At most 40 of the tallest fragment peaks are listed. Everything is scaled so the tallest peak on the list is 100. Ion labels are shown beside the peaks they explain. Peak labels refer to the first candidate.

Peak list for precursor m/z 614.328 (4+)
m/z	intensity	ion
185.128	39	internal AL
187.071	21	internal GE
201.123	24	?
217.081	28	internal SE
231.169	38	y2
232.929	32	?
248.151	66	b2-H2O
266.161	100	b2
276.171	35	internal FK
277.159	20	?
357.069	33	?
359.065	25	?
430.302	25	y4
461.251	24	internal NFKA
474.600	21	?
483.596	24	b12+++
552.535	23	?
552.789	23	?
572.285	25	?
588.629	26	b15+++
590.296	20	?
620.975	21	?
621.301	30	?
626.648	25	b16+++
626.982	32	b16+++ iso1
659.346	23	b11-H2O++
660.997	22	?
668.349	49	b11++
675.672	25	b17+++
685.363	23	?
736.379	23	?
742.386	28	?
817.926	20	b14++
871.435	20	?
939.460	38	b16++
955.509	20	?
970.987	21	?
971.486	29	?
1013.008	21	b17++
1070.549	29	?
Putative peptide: HKSEVAHRFKDLGEENFKALV (prob. 90%)
Modifications: none; Molecular formula: C110H172N32O32; Bond coverage: 8 of 20; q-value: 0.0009; From protein: Albumin (ALB, P02768); Residues: 27-47; Taxon: Homo sapiens; Order not fixed by the main ion series: H1-K2, S3-D11, G13-E14, K18-A19, L20-V21

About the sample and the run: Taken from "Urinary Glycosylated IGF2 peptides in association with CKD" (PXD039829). The sample was prepared from Homo sapiens. Sample conditions: material: urine; method: CE-MS/MS, Orbitrap Velos, positive mode, HCD. The spectra come from peptides that were not subjected to protease digestion.